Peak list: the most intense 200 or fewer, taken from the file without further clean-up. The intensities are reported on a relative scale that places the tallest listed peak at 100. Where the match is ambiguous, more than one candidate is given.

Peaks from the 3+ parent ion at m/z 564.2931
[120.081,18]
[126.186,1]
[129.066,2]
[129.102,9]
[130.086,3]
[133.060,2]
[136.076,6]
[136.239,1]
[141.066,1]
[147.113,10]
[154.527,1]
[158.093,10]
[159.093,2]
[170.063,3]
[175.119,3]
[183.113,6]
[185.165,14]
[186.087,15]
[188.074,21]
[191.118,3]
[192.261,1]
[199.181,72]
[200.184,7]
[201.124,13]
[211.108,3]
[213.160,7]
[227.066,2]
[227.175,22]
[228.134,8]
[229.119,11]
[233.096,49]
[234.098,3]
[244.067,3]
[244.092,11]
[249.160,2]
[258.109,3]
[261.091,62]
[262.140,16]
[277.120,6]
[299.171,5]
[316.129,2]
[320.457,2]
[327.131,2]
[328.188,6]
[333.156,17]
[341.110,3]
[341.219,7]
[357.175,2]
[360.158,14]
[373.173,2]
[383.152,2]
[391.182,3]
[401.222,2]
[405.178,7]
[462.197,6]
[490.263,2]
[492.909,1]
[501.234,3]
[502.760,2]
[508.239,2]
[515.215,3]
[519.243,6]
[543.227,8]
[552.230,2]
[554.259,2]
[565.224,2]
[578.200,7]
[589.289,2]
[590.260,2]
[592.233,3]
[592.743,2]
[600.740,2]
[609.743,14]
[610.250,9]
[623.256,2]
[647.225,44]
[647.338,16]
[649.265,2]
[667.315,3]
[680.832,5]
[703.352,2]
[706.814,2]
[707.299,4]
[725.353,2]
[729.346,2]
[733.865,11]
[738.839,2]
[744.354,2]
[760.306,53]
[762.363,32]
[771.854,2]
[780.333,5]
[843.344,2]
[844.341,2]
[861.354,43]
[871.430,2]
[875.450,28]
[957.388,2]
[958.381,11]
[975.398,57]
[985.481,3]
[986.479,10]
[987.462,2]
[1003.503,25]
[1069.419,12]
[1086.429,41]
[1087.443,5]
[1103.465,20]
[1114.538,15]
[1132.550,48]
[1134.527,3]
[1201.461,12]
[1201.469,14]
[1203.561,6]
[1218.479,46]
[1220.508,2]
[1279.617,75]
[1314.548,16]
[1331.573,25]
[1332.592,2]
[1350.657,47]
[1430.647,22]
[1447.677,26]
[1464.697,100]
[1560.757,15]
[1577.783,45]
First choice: LLNAFEQIDKQEDK (prob. 0.99)
Modifications: none | Explained intensity: 49% | Backbone bonds with an ion: 13 of 13 | Species: Trichoplusia ni
Peak identities: y12 at 1464.70, y10 at 1279.62, a2 at 199.18, y9 at 1132.55, y11 at 1350.66, y13 at 1577.78, y6 at 762.36, y7 at 875.45, y12-NH3 at 1447.68, y8 at 1003.50, b2 at 227.18, imm F at 120.08, NAF internal at 333.16, y5 at 647.34, y2 at 262.14, y9-H2O at 1114.54, y13-NH3 at 1560.76, NA internal at 186.09, ID-CO internal at 201.12, ID internal at 229.12, NA-CO internal at 158.09, y8-NH3 at 986.48, y1 at 147.11, y1-H2O at 129.10, LN internal at 228.13, FEQ internal at 405.18, b3 at 341.22, a2 isotope at 200.18, y4 at 519.24, NAFE internal at 462.20, FE internal at 277.12, LNA internal at 299.17, EQ internal at 258.11, y3 at 391.18, y11-NH3++ at 667.32, y4-H2O at 501.23, y1-NH3 at 130.09, QID internal at 357.18, y3-H2O at 373.17, y6-H2O at 744.35

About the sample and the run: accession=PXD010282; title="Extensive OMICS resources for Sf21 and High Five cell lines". Organisms in this study: Spodoptera frugiperda and Trichoplusia ni. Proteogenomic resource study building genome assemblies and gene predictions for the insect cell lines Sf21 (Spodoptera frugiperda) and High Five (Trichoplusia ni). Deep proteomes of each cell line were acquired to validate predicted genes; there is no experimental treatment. The sample: strain: High Five; material: cells; extract: tryptic peptides, high pH reversed-phase prefractionated; method: MaxQuant Andromeda peak list, HCD FTMS. Digestion: trypsin. Peaks come from MaxQuant's processed lists, in which most multiply charged fragments are given as 1+.